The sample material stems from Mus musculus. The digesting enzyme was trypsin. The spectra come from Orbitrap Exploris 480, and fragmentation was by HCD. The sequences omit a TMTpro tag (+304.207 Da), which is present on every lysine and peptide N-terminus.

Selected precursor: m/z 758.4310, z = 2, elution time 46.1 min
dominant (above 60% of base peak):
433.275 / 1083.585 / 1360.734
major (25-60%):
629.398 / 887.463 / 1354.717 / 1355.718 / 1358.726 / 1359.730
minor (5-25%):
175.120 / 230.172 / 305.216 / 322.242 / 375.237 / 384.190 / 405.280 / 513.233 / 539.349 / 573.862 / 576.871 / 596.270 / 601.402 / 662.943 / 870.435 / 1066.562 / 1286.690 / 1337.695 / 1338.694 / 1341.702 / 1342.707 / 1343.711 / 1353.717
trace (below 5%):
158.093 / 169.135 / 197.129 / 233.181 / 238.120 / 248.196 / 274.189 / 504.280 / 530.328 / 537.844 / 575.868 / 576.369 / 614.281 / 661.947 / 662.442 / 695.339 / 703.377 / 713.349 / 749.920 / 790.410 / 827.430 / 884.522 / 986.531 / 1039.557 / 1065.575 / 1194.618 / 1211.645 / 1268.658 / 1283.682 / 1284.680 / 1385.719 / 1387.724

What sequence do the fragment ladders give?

The precursor has m/z 758.4310 and charge 2+, which gives a neutral mass of 1514.847 Da.

y ladder as read from the C-terminus, with water plus a proton (19.018) as the base:
y1 175.120: +156.102 = R
y2 274.189: +99.069 = V
y3 375.237: +101.048 = T
y4 504.280: +129.043 = E
y6 703.377: +199.097 = tentatively A + Q, order unknown
y7 790.410: +87.033 = S
y8 887.463: +97.053 = P
y9 986.531: +99.068 = V
y10 1083.585: +97.054 = P
From the final y ion to the whole peptide (MH+): 432.27 = Q with the terminal +304.21

b series, N-terminal residue first, counted from a proton (1.007):
b1 433.275: +432.268 = Q with the terminal +304.21
b2 530.328: +97.053 = P
b3 629.398: +99.070 = V
b? 884.522: +255.124 = residues not identified by this step

The complement of y 703.377 lies 71.04 from b 884.522: A
The complement of y 504.280 lies 128.06 from b 884.522: Q

Peptide matched to the spectrum: QPVPSAQETVR, computed mass 1514.838 Da.

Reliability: 99%
Peak identities:
m/z 158.093: y1-NH3
m/z 169.135: PV-CO internal
m/z 175.120: y1
m/z 197.129: PV internal
m/z 274.189: y2
m/z 305.216: cleaved tag
m/z 375.237: y3
m/z 384.190: PSAQ internal
m/z 405.280: a1
m/z 433.275: b1
m/z 504.280: y4
m/z 513.233: PSAQE internal
m/z 530.328: b2
m/z 601.402: a3
m/z 614.281: PSAQET internal
m/z 629.398: b3
m/z 703.377: y6
m/z 749.920: parent-NH3++
m/z 790.410: y7
m/z 870.435: y8-NH3
m/z 884.522: b6
m/z 887.463: y8
m/z 986.531: y9
m/z 1065.575: y10-H2O
m/z 1066.562: y10-NH3
m/z 1083.585: y10